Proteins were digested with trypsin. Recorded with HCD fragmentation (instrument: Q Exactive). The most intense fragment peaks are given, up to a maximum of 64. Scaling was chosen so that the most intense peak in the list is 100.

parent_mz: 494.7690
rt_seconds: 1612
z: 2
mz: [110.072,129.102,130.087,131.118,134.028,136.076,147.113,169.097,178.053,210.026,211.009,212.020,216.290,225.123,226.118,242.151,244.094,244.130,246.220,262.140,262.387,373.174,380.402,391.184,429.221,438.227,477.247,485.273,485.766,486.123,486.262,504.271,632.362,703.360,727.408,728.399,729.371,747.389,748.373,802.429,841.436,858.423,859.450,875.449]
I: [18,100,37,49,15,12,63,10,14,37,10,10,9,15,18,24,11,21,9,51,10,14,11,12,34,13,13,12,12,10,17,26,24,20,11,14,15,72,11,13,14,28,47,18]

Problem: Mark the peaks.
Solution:
129.102 y1-H2O+
747.389 y6+
147.113 y1+
262.140 y2+
130.087 y1-NH3+
429.221 y7-H2O++
858.423 y7-NH3+
504.271 y4+
242.151 b2+
632.362 y5+
244.130 y2-H2O+
875.449 y7+
486.262 precursor-NH3++
729.371 y6-H2O+
225.123 b2-NH3+
373.174 y3-H2O+
438.227 y7++
485.766 precursor-H2O++
391.184 y3+
485.273 b4+
727.408 b6+
244.094 int. QD

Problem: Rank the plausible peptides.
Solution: LQDKLEDK [very strong]

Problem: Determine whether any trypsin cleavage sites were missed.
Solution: The peptide has 1, after K4.

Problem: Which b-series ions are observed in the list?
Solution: b2, b4 and b6.

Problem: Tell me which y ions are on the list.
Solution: y1, y2, y3, y4, y5, y6 and y7.